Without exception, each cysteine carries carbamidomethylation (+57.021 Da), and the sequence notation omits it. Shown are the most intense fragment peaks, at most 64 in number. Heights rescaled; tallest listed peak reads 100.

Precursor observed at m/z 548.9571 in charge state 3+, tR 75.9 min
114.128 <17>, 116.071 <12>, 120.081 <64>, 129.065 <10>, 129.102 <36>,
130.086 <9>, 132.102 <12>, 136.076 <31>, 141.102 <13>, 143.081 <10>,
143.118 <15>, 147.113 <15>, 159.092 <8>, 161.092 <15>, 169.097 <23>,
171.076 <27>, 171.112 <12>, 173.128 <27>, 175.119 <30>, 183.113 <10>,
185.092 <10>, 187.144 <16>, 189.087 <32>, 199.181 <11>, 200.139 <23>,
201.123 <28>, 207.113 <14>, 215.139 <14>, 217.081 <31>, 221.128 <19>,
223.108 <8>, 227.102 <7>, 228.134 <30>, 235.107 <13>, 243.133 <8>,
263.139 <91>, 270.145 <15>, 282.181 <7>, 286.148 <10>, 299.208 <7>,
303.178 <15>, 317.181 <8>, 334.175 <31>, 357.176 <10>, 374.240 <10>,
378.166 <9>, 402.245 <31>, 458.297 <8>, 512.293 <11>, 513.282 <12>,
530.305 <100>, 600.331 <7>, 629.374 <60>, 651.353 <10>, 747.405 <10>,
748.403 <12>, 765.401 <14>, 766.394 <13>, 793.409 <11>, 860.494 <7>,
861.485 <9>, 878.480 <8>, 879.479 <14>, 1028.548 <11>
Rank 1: STVSLEGDNLVQVQR (0.99)
Modified residues: none | Formula: C68H117N21O26 | Share of listed intensity explained: 31% | Source protein: Brain-type fatty acid-binding protein (fabp7a, Q9I8N9) | Organism: Danio rerio | Precursor neutral mass: 1643.849 Da | Residues the ladder does not order: S1-T2, V3-E6, G7-L10
Peak identities:
* 161.092 = a2
* 171.076 = b2-H2O
* 175.119 = y1
* 189.087 = b2
* 270.145 = b3-H2O
* 286.148 = y2-NH3
* 303.178 = y2
* 357.176 = b4-H2O
* 402.245 = y3
* 512.293 = y4-H2O
* 513.282 = y4-NH3
* 530.305 = y4
* 629.374 = y5
* 1028.548 = y9

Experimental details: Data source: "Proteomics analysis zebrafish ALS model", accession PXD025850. Sample: Danio rerio. Experimental condition: material: whole larvae; time: 6 days post fertilization. Peptides were produced with trypsin as the protease. The instrument used was Q Exactive.